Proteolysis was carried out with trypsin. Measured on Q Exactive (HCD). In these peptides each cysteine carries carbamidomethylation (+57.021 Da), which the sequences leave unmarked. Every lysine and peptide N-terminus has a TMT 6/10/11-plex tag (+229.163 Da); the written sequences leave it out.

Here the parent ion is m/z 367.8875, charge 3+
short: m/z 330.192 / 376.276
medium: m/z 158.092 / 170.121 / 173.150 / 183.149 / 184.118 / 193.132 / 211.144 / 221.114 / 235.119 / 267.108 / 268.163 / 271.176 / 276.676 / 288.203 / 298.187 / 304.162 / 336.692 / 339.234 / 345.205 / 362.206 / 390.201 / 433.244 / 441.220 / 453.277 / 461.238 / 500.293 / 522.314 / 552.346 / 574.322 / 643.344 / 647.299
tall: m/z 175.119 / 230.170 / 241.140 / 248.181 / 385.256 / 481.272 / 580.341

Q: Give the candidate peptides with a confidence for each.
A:
- HNVHPLR - 99%

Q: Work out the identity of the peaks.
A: 175.119 y1 | 288.203 y2 | 385.256 y3 | 193.132 y3^2+ | 522.314 y4 | 184.118 b1^2+ | 481.272 b2 | 241.140 b2^2+ | 580.341 b3 | 158.092 y1-17 | 271.176 y2-17 | 339.234 a1 | 453.277 a2 | 552.346 a3 | 183.149 internal PL-28 | 211.144 internal PL | 235.119 internal HP | 230.170 intact tag

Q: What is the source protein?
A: Solute carrier family 35 member F6 (SLC35F6, Q8N357), residues 204 to 210.